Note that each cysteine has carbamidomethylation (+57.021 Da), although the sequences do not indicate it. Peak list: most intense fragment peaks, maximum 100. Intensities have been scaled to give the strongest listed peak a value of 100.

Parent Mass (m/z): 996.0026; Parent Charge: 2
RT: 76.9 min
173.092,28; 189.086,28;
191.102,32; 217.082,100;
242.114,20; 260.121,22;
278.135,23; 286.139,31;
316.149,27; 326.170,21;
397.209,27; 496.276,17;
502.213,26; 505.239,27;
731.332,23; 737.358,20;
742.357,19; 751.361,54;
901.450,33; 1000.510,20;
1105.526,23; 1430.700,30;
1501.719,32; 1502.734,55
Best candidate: SEVGEVK(+114.04)DFPDLAVLSTA (0.90)
PTMs: a diglycine remnant of ubiquitin on K7; Precursor error: +0.6 ppm; Cleavages seen: 8 of 17; Protein: ADP-ribosylation factor-binding protein GGA2 (Gga2, Q6P5E6); Organism: Mus musculus; Order not fixed by the main ion series: S1-E2, G4-E5, V6-F9, P10-L12, V14-L15, T17-A18
Fragment ions:
173.09,y2-H2O
189.09,a2
191.10,y2
217.08,b2
260.12,y3-H2O
278.14,y3
286.14,int EVG
316.15,b3
326.17,int PDL
397.21,int PDLA
496.28,int PDLAV
502.21,b5
505.24,int K(+114.04)DF
742.36,b13-H2O++
751.36,b13++
1105.53,b9
1430.70,b12
1501.72,b13
1502.73,b13 isotope

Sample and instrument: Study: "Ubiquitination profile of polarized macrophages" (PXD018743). Sample from Mus musculus. Conditions of this sample: material: macrophages; treatment: lipopolysaccharide; extract: K-ε-GG ubiquitin remnant peptide enrichment. Enzyme: trypsin. Spectra from Q Exactive, fragmentation method HCD.